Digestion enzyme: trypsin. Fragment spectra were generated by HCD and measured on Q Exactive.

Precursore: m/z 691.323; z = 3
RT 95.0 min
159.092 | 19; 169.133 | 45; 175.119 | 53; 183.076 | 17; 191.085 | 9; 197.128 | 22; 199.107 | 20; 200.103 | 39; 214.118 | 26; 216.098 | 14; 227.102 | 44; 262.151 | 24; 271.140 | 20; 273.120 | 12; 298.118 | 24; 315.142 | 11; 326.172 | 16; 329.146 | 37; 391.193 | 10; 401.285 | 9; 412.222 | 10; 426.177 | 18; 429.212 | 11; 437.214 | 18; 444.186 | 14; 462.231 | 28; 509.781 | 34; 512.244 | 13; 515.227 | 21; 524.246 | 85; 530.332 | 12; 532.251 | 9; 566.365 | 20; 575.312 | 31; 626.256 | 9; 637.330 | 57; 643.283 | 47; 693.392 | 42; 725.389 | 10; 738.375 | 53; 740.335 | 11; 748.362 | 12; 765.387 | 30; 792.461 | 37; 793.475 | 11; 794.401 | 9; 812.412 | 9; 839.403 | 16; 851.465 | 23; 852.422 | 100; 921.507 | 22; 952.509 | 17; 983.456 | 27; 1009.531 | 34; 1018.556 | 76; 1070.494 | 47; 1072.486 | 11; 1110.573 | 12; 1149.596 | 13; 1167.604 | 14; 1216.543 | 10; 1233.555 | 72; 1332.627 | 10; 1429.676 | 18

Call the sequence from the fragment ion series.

The uncharged mass of the precursor at m/z 691.323 (3+) is 2070.947 Da.

Series: y; read from: C-terminus; start: water plus a proton (19.018):
y1 175.119: +156.101 = R
y3 437.214: +262.095 = possibly D + F, or M + M (order not shown)
y4 524.246: +87.032 = S
y5 637.330: +113.084 = L/I
y6 765.387: +128.057 = Q
y7 852.422: +87.035 = S
y8 983.456: +131.034 = M
y9 1070.494: +87.038 = S
y10 1233.555: +163.061 = Y
y11 1332.627: +99.072 = V
y12 1429.676: +97.049 = P
Going from the last y ion to the whole peptide (MH+): 642.28 = a gap (residues unknown)

b ions: N-terminus first, starting mass one proton (1.007):
b2 200.103: +199.096 = possibly A + Q (order not shown)
b3 329.146: +129.043 = E
b4 515.227: +186.081 = W
b5 643.283: +128.056 = Q
b6 740.335: +97.052 = P
b7 839.403: +99.068 = V

Together the steps give [gap 199.096]EWQPVYSMSQLS[gap 262.095]R, with each open stretch written as its mass. L = Leu or Ile.

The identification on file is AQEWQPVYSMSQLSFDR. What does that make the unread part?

199.096: AQ, 199.096 by calculation
262.095: FD, 262.095 by calculation
Calculated mass 2070.947 Da; observed 2070.947 Da.

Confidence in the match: confident
Annotated peaks: 159.09 = imm W | 169.13 = internal PV-28 | 175.12 = y1 | 183.08 = b2-17 | 197.13 = internal PV | 200.10 = b2 | 216.10 = internal SQ | 273.12 = y2-17 | 315.14 = internal WQ | 329.15 = b3 | 426.18 = internal QEW-18 | 437.21 = y3 | 444.19 = internal QEW | 515.23 = b4 | 524.25 = y4 | 626.26 = b5-17 | 637.33 = y5 | 643.28 = b5 | 740.34 = b6 | 748.36 = y6-17 | 765.39 = y6 | 839.40 = b7 | 852.42 = y7 | 983.46 = y8 | 1070.49 = y9 | 1233.56 = y10 | 1332.63 = y11 | 1429.68 = y12